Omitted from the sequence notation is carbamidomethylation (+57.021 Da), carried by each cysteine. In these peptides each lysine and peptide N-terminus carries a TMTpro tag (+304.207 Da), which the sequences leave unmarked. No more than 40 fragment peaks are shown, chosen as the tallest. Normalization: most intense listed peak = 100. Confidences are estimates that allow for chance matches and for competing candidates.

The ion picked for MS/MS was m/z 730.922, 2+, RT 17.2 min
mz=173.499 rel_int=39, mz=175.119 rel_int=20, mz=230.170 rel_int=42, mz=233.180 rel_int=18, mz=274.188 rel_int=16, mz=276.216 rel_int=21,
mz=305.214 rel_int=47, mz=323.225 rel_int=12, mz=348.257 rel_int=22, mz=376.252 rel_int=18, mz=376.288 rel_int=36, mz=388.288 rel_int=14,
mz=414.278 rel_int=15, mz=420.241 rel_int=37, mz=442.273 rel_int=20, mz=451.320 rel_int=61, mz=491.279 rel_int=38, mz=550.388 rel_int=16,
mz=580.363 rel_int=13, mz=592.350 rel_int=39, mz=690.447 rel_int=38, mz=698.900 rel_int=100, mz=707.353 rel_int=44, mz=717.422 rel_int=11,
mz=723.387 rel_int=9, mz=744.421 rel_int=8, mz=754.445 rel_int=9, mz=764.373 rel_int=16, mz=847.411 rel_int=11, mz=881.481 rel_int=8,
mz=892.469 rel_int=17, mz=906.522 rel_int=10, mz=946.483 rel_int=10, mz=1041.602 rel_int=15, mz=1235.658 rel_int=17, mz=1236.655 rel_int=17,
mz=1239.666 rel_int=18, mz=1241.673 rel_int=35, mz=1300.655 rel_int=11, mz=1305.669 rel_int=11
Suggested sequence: DPNLHEK
Confidence: 90%
Modified residues: only the fixed ones
Formula: C52[13C]14H107N13[15N]4O19
Intensity explained: 21%
Backbone bonds with an ion: 4 of 6
Protein match: Acyl-coenzyme A thioesterase 8 (Acot8, Q8VHK0)
Location: 165-171
Species: Rattus norvegicus
Neutral mass: 1459.829 Da
Residues whose order the peaks leave open: P2-L4
Marked peaks:
cleaved tag	305.214
b1	420.241
y1	451.320
y2	580.363
y3	717.422
b4	744.421
b5	881.481
y6	1041.602

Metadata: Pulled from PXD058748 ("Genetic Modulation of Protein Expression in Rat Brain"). Sample: Rattus norvegicus. Cleaved with trypsin. Instrument: Orbitrap Fusion (fragmentation by HCD).